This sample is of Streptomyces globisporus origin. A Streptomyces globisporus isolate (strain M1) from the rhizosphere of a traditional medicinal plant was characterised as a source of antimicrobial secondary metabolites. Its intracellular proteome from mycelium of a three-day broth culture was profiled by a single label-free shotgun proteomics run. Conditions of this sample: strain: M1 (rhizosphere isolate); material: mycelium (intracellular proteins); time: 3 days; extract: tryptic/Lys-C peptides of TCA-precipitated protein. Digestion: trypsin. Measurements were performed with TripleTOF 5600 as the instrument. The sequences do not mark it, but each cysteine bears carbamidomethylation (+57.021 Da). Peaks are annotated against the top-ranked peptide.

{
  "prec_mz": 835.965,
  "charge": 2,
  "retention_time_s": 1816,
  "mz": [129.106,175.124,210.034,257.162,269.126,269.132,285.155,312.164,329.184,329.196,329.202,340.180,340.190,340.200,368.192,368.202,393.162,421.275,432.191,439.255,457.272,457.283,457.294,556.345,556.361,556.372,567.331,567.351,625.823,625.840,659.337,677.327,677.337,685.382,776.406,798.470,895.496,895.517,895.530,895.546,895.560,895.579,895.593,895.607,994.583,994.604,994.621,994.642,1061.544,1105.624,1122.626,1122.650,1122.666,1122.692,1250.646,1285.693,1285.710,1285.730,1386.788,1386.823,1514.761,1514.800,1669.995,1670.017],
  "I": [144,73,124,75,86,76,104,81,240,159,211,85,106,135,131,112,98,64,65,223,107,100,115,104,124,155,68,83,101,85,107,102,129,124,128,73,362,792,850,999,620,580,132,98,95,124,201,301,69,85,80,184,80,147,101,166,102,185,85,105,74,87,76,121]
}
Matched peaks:
y3 +PGR 329.196
y4 +K 457.283
y5 +V 556.361
y7 +IE 798.470
y8 +P 895.530
y9 +V 994.604
y10 +Q 1122.666
y11 +Y 1285.730
y12 +T 1386.788
b4 285.155
b7 +TYQ 677.327
b8 +V 776.406
y3-NH3 312.164
y10-NH3 1105.624
y12-NH3²⁺ 685.382
b5-H2O 368.192
a4 257.162
PIE internal 340.190
VPIE internal 439.255
PIEVK internal 567.351
Leading candidate: VGGATYQVPIEVKPGR (confidence 99%)
Molecular formula: C75H123N21O22 | Share of listed intensity explained: 27% | Cleavages seen: 9 of 15 | Protein match: Small ribosomal subunit protein uS7 (rpsG, A0A423V2N0) | Protein's organism: Streptomyces globisporus | Measured neutral mass: 1669.915 Da | Order not shown by the fragments: V1-A4, I10-E11, P14-R16